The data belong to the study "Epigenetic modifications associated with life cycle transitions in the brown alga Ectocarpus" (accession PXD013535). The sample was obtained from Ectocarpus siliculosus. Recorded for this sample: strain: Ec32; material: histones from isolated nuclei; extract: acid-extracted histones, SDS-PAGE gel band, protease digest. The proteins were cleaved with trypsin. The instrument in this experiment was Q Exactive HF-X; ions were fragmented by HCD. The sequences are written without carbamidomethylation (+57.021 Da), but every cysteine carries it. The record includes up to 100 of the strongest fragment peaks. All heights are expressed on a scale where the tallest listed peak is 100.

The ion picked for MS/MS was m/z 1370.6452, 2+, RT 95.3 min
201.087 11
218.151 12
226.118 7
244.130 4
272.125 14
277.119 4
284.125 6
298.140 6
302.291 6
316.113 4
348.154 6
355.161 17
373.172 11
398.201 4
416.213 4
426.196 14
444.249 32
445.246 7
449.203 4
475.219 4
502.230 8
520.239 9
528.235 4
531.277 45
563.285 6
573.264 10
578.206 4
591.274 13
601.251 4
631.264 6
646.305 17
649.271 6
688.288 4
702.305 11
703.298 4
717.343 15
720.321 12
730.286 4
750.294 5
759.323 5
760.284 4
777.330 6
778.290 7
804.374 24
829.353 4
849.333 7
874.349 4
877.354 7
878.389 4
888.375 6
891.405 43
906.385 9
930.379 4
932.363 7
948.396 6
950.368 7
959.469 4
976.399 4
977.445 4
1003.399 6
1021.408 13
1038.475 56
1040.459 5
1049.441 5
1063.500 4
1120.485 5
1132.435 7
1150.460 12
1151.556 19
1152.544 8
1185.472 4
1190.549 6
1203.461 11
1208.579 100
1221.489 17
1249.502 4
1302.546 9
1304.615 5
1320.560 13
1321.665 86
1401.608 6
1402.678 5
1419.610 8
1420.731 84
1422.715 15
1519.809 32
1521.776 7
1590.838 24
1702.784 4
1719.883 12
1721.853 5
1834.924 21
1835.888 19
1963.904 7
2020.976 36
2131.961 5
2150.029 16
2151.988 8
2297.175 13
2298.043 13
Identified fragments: 218.151 -> y(2) +AK; 444.249 -> y(4) +PE; 531.277 -> y(5) +S; 646.305 -> y(6) +D; 717.343 -> y(7) +A; 804.374 -> y(8) +S; 891.405 -> y(9) +S; 1038.475 -> y(10) +F; 1151.556 -> y(11) +L; 1208.579 -> y(12) +G; 1321.665 -> y(13) +L; 1420.731 -> y(14) +V; 1519.809 -> y(15) +V; 1590.838 -> y(16) +A; 1719.883 -> y(17) +E; 1834.924 -> y(18) +D; 2020.976 -> y(20) +GE; 2150.029 -> y(21) +E; 201.087 -> b(2) +AE; 272.125 -> b(3) +A; 373.172 -> b(4) +T; 591.274 -> b(6) +AF; 720.321 -> b(7) +E; 906.385 -> b(9) +GE; 1021.408 -> b(10) +D; 1150.460 -> b(11) +E; 1221.489 -> b(12) +A; 1320.560 -> b(13) +V; 355.161 -> b(4)-H2O; 426.196 -> b(5)-H2O; 573.264 -> b(6)-H2O; 702.305 -> b(7)-H2O; 759.323 -> b(8)-H2O; 888.375 -> b(9)-H2O; 1003.399 -> b(10)-H2O; 1132.435 -> b(11)-H2O; 1302.546 -> b(13)-H2O; 1401.608 -> b(14)-H2O; 244.130 -> a(3); 563.285 -> a(6); 878.389 -> a(9); 277.119 -> int. FE; 298.140 -> int. PEA; 316.113 -> int. EGE; 348.154 -> int. AFE; 449.203 -> int. TAFE
Top hit: AEATAFEGEDEAVVLGLFSSADSPEAK
How sure: secure
Elemental formula: C119H182N28O46; Error: -0.2 ppm; Share of listed intensity explained: 73%; Cleavages seen: 21 of 26; From protein: Protein disulfide-isomerase (Pdi3, D7FM90); Protein positions: 143-169